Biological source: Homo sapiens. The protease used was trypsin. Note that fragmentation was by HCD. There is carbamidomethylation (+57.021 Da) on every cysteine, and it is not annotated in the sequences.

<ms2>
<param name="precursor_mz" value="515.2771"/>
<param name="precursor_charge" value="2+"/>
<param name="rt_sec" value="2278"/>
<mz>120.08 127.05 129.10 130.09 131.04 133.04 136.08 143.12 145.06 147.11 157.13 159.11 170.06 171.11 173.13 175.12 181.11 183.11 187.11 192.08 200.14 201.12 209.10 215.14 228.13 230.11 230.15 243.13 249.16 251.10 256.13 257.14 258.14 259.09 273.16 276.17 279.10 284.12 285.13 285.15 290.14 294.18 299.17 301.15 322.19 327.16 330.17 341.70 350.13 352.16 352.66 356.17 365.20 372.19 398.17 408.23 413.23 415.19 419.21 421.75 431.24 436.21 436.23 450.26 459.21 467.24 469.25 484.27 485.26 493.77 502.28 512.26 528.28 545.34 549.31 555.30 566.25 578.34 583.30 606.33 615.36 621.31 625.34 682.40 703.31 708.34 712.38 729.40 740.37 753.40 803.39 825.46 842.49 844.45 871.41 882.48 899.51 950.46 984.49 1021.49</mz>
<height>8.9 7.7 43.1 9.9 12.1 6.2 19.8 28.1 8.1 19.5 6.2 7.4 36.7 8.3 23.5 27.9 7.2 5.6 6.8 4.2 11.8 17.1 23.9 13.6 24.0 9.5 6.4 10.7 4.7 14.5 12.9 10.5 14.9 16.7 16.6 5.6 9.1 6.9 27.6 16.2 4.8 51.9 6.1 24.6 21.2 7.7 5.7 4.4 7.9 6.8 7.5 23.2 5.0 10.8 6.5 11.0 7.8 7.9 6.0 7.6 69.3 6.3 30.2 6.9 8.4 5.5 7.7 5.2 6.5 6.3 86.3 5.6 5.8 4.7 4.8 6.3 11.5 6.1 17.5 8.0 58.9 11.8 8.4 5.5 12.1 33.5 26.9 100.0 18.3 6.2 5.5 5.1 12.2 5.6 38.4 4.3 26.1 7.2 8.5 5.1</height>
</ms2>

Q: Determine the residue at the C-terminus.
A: Lysine, symbol K.

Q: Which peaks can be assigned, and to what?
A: 120.08 imm. F, 129.10 y_1-H2O, 130.09 y_1-NH3, 131.04 b_1, 143.12 GL-CO internal, 147.11 y_1, 170.06 b_2-H2O, 171.11 GL internal, 181.11 AH-CO internal, 200.14 LN-CO internal, 209.10 AH internal, 228.13 LN internal, 257.14 HF-CO internal, 273.16 a_3, 276.17 y_2-H2O, 285.13 HF internal, 285.15 GLN internal, 294.18 y_2, 299.17 NIA internal, 301.15 b_3, 322.19 IAH internal, 356.17 AHF internal, 365.20 y_6^2, 398.17 b_4-NH3, 413.23 y_7-NH3^2, 415.19 b_4, 421.75 y_7^2, 431.24 y_3, 436.23 NIAH internal, 450.26 y_8^2, 469.25 IAHF internal, 484.27 y_4-H2O, 502.28 y_4, 528.28 b_5, 615.36 y_5, 712.38 y_6-NH3, 729.40 y_6, 825.46 y_7-NH3, 842.49 y_7, 882.48 y_8-NH3, 899.51 y_8

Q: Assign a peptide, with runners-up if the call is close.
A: [Carbamyl]-SGLNIAHFK
How sure: secure

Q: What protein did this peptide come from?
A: Lanosterol 14-alpha demethylase (CYP51A1, Q16850), residues 167 to 175.

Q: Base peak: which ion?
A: You are looking at y_6 at m/z 729.40, which corresponds to the last 6 residues (NIAHFK), charge 1+.